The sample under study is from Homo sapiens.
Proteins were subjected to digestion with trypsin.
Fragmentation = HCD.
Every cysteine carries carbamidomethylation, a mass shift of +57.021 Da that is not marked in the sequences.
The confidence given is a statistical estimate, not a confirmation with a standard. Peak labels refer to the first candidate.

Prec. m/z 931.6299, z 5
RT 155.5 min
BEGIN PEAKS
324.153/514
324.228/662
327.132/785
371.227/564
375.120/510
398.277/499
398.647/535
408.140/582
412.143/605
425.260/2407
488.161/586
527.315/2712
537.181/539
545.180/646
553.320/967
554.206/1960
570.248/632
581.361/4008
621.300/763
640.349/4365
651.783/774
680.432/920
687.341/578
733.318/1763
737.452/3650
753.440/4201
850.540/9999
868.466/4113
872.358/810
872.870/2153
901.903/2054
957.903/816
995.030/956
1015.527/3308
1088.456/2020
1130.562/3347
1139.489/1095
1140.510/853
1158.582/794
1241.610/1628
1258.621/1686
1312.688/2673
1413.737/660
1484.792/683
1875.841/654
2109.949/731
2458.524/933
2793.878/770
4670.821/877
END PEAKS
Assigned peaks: {"b8": 850.540, "y5": 640.349, "y6": 753.440, "y7": 868.466, "b7": 737.452, "y9": 1130.562, "y8": 1015.527, "b5": 527.315, "y3": 425.260, "y16^2": 901.903, "y19^2": 1088.456, "int(PPEDD)": 554.206, "y10": 1258.621, "y10-NH3": 1241.610, "y4": 553.320, "b18^2": 995.030, "y17-NH3^2": 957.903, "int(YY)": 327.132, "y10-NH3^2": 621.300, "int(PLL)": 324.228, "int(EDQD)": 488.161, "int(YDE)": 408.140, "int(YDEE)": 537.181, "int(PPE)": 324.153, "b4": 398.277}
Proposed peptide: AVVKEPLLPPEDDTRDNVYYYDEEGGGEEDQDFDLSQLHR at M+1, 85%
Chemical formula: C202H298N52O75 | Monoisotopic mass: 4652.1103 Da | Matched intensity: 69% | Source protein: Cadherin-1 (CDH1, P12830) | Neutral mass: 4653.113 Da (M+1 peak)